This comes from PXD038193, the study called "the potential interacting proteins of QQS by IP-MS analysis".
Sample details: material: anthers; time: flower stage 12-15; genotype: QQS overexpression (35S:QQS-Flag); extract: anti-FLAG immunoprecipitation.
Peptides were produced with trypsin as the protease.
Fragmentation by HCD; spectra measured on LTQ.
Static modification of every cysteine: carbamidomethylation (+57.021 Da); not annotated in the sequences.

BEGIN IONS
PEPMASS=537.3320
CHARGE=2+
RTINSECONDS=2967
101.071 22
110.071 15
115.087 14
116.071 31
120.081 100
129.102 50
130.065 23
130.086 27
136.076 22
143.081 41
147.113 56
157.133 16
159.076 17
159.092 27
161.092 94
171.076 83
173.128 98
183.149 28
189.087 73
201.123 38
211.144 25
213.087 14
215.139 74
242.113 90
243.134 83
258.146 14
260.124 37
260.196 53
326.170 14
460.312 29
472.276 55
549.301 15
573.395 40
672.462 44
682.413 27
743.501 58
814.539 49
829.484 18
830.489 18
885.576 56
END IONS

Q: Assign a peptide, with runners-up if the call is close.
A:
1. TSAAAVLSLIK | 99%

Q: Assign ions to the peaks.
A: 147.113 -> y1, 260.196 -> y2, 460.312 -> y4, 573.395 -> y5, 672.462 -> y6, 743.501 -> y7, 814.539 -> y8, 885.576 -> y9, 189.087 -> b2, 260.124 -> b3, 129.102 -> y1-18, 130.086 -> y1-17, 171.076 -> b2-18, 242.113 -> b3-18, 161.092 -> a2, 115.087 -> int AA-28, 143.081 -> int AA, 159.076 -> int SA, 173.128 -> int LS-28, 201.123 -> int LS

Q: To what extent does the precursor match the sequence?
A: Referenced to the computed m/z of 537.3319, the error is +0.2 ppm.

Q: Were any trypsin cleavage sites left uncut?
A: No missed cleavages.

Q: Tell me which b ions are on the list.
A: b2 and b3.